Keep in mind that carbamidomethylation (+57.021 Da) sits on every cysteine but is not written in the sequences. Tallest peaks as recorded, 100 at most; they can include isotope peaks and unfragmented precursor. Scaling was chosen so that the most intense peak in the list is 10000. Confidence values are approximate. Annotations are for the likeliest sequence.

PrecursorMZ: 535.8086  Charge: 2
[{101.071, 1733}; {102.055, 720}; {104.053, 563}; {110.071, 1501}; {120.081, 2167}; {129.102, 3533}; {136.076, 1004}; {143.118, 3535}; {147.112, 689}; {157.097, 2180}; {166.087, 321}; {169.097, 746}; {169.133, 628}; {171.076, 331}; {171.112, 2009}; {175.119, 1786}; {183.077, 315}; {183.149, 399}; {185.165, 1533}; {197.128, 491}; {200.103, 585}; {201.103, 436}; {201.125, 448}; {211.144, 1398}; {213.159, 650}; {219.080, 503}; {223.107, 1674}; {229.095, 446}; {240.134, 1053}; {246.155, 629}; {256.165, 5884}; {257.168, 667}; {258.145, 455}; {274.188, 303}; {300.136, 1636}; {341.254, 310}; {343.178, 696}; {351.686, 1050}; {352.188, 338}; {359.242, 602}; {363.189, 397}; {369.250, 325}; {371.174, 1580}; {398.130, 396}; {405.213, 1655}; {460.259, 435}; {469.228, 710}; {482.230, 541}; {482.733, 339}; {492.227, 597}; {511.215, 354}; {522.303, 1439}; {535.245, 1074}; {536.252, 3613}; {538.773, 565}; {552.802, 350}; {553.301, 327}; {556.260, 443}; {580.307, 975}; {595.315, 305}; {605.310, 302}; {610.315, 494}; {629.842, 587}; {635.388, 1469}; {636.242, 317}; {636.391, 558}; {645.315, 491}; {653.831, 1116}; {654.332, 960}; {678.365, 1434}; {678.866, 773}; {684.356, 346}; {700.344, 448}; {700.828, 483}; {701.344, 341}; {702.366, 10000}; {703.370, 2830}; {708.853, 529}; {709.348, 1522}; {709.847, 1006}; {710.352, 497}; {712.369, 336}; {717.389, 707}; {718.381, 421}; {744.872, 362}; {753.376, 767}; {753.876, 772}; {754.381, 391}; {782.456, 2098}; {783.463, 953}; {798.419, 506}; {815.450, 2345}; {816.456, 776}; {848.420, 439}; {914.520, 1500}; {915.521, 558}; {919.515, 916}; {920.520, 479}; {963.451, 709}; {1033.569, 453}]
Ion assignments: y1 (147.11), y3 (363.19), y4 (492.23), y5 (605.31), y6 (702.37), y6++ (351.69), y7 (815.45), y8 (914.52), b2 (157.10), b3 (256.17), b4 (369.25), y6-H2O (684.36), y6-NH3++ (343.18), y7-NH3 (798.42), a2 (129.10), a4 (341.25), int. PLEE (469.23), int. PLEES (556.26), imm. E (102.06), b3 isotope (257.17), y6++ isotope (352.19), y6 isotope (703.37), y7 isotope (816.46), y8 isotope (915.52)
Candidate: GVVIPLEESK
How sure: 0.99
Alternatives: nothing close
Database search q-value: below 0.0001
Observed mass: 1069.603 Da
Looks chimeric with: VAQSDANHFLYLAR, charge 3, m/z 535.61; its peaks: b2 (171.11), y1 (175.12), y2 (246.16), y3 (359.24), y4 (522.30), y5 (635.39), y6 (782.46), y7 (919.52)

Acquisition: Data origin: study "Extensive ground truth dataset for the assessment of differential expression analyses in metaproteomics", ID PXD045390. Peptides were generated by digestion with trypsin. Fragment spectra were generated by HCD and measured on Orbitrap Exploris 480.